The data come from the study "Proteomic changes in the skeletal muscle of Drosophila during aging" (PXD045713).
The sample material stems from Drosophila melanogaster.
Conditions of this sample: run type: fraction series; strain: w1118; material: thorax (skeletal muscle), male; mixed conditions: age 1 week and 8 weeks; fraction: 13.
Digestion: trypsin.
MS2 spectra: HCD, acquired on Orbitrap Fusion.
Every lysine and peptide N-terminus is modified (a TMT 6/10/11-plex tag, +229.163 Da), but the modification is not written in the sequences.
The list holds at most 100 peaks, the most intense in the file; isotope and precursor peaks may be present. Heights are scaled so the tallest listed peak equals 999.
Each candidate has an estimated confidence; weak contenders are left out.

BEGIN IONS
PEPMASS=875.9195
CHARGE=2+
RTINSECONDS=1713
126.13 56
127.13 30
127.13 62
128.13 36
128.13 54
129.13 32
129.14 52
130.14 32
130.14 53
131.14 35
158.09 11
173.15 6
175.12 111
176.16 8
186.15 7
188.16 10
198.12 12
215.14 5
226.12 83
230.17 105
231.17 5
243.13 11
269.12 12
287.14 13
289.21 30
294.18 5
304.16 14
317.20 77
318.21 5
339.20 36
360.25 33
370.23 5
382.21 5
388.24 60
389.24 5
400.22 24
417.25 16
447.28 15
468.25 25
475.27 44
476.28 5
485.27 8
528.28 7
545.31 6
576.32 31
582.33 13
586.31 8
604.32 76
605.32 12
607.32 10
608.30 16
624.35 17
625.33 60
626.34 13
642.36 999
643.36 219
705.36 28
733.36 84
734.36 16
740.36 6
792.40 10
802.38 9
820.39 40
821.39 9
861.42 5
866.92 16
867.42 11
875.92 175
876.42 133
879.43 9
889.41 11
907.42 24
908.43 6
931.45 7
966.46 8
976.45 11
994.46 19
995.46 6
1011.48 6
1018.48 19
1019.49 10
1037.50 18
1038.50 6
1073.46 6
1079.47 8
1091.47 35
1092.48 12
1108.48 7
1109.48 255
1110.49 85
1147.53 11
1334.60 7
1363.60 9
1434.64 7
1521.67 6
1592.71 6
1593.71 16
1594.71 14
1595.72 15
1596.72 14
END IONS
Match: SASEESSSDPQLER
Reliability: 99%
PTMs: only the fixed ones
Elemental formula: C67[13C]4H116N19[15N]O31
Calculated mass: 1749.8220 Da
Precursor mass error: +1.4 ppm
Matched intensity: 94%
Bond coverage: 13 of 13
Observed mass: 1749.824 Da
Order not fixed by the main ion series: none
What each peak is:
126.13  reporter ion
127.13  reporter ion
127.13  reporter ion
128.13  reporter ion
128.13  reporter ion
129.13  reporter ion
129.14  reporter ion
130.14  reporter ion
130.14  reporter ion
131.14  reporter ion
158.09  y1-NH3
175.12  y1
198.12  PQ-CO internal
215.14  LE-CO internal
226.12  PQ internal
230.17  whole tag
231.17  whole tag 13C
243.13  LE internal
287.14  y2-NH3
289.21  a1
304.16  y2
317.20  b1
318.21  b1 13C
339.20  PQL internal
360.25  a2
370.23  b2-H2O
388.24  b2
389.24  b2 13C
400.22  y3-NH3
417.25  y3
447.28  a3
468.25  PQLE internal
475.27  b3
476.28  b3 13C
528.28  y4-NH3
545.31  y4
576.32  a4
586.31  b4-H2O
604.32  b4
605.32  b4 13C
624.35  y5-H2O
625.33  y5-NH3
626.34  y5-NH3 13C
642.36  y5
643.36  y5 13C
705.36  a5
733.36  b5
734.36  b5 13C
740.36  y6-NH3
792.40  a6
802.38  b6-H2O
820.39  b6
821.39  b6 13C
866.92  p-H2O++
867.42  p-H2O++ 13C
875.92  p++
876.42  p++ 13C
879.43  a7
889.41  b7-H2O
907.42  b7
908.43  b7 13C
931.45  y8
966.46  a8
976.45  b8-H2O
994.46  b8
995.46  b8 13C
1018.48  y9
1019.49  y9 13C
1091.47  b9-H2O
1092.48  b9-H2O 13C
1109.48  b9
1110.49  b9 13C
1147.53  y10
1334.60  b11
1363.60  y12
1434.64  y13